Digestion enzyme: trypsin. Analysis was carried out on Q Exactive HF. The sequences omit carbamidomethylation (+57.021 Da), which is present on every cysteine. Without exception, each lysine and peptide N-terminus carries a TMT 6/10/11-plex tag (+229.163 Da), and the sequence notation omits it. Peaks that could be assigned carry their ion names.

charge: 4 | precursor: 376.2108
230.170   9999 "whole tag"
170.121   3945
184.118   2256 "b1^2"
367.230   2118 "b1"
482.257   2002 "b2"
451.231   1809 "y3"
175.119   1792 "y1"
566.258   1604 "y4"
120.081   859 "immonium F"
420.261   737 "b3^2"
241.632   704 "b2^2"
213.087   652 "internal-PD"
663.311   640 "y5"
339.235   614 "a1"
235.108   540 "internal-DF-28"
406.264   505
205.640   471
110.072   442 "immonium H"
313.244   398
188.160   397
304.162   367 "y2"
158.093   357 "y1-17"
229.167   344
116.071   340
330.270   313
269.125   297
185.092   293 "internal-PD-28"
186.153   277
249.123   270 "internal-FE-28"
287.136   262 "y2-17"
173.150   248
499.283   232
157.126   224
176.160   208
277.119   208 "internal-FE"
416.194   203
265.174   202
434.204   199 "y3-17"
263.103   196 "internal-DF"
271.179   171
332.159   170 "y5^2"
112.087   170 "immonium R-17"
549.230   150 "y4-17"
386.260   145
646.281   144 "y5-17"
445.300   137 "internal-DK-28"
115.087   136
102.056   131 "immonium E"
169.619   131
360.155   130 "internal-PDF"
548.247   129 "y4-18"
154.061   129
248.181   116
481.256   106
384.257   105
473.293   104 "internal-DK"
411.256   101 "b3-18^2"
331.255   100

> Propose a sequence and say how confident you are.
HDKPDFER (prob. 0.99)